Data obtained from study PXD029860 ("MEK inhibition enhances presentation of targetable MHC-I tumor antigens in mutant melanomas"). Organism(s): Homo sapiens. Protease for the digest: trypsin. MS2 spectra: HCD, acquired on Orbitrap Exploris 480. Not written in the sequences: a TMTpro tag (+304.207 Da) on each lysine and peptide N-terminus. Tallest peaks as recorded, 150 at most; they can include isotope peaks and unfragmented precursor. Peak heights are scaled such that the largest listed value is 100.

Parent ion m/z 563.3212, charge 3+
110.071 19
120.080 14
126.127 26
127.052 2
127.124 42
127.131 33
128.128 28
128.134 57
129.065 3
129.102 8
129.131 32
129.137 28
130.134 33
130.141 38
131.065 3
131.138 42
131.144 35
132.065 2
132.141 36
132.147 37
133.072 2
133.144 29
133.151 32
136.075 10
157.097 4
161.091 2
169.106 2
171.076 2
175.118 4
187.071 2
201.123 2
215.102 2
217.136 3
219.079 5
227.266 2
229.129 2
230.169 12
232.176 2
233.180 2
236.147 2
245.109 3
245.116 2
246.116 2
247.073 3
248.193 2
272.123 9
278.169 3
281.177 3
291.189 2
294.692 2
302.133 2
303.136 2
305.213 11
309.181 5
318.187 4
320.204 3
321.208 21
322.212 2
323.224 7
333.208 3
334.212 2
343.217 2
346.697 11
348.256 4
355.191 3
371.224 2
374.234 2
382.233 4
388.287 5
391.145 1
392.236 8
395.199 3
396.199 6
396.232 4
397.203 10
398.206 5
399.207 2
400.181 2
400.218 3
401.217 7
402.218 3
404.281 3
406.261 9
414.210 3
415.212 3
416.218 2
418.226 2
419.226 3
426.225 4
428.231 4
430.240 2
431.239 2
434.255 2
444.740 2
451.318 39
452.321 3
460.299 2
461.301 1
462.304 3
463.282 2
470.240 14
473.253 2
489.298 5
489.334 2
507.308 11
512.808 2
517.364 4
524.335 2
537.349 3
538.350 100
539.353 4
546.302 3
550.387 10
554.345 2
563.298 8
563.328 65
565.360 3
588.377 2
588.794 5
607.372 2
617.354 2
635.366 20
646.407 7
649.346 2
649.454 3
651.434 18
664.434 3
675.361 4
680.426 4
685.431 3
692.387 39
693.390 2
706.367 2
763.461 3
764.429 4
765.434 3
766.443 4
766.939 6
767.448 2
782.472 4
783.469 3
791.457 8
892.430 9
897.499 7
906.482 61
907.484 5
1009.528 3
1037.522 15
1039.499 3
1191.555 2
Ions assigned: 451.318 y1 +K | 538.350 y2 +S | 651.434 y3 +I | 782.472 y4 +M | 897.499 y5 +D | 406.261 b1 +T | 507.308 b2 +T | 635.366 b3 +Q | 692.387 b4 +G | 791.457 b5 +V | 906.482 b6 +D | 1037.522 b7 +M | 489.298 b2-H2O | 617.354 b3-H2O | 675.361 b4-NH3 | 607.372 a3 | 763.461 a5 | 1009.528 a7 | 129.102 internal GV-CO | 157.097 internal GV | 201.123 internal IS | 215.102 internal VD | 219.079 internal DM-CO | 247.073 internal DM | 272.123 internal GVD | 400.181 internal QGVD | 305.213 tag ion | 126.127 tag reporter | 127.124 tag reporter | 127.131 tag reporter | 128.128 tag reporter | 128.134 tag reporter | 129.131 tag reporter | 129.137 tag reporter | 130.134 tag reporter | 130.141 tag reporter | 131.138 tag reporter | 131.144 tag reporter | 132.141 tag reporter | 132.147 tag reporter | 133.144 tag reporter | 133.151 tag reporter | 452.321 y1 isotope | 539.353 y2 isotope | 693.390 b4 isotope | 783.469 y4 isotope | 907.484 b6 isotope
Match: TTQGVDMISK, 0.99
Bond coverage: 9 of 9 | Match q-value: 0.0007 | Precursor neutral mass: 1686.942 Da | Order taken from the database: none